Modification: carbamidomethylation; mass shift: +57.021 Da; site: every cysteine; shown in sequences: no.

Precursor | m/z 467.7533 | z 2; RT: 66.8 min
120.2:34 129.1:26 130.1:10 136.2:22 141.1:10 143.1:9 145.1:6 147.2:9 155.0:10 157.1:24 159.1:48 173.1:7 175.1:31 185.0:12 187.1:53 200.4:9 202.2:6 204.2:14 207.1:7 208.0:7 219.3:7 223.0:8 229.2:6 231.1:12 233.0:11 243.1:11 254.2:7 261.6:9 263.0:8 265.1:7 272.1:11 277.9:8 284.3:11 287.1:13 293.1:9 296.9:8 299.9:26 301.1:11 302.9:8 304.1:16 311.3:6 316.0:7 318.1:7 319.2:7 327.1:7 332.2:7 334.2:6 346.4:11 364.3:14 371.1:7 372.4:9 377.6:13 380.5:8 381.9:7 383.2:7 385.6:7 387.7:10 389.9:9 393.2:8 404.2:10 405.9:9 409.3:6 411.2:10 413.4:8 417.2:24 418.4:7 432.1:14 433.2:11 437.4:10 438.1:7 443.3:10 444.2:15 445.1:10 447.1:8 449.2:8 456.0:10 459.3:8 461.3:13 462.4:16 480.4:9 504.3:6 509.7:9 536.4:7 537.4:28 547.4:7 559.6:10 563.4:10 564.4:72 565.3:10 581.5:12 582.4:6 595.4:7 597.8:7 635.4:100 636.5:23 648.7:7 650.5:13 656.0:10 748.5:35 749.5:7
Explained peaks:
- 175.1: y1
- 304.1: y2
- 417.2: y3
- 564.4: y4
- 635.4: y5
- 748.5: y6
- 187.1: b2
- 371.1: b4
- 157.1: y1-H2O
- 159.1: a2
- 272.1: a3
- 120.2: imm. F
- 565.3: y4 13C
- 636.5: y5 13C
- 749.5: y6 13C
Ranking:
1. DALAFIER (99%)
Modifications: none; Elemental formula: C42H67N11O13; Monoisotopic mass: 933.4920 Da; Precursor error: +0.1 ppm; Backbone bonds with an ion: 6 of 7; Neutral mass: 933.492 Da; Residues whose order the peaks leave open: D1-A2

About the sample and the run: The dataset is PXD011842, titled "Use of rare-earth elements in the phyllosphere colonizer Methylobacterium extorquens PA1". The sample originates from Methylorubrum extorquens PA1. Experimental condition: strain: PA1; material: bacterial cells; setting: in planta (Arabidopsis thaliana phyllosphere). Protease used: trypsin. Acquired on Orbitrap Fusion with HCD. Fragment m/z values are accurate only to about 0.5.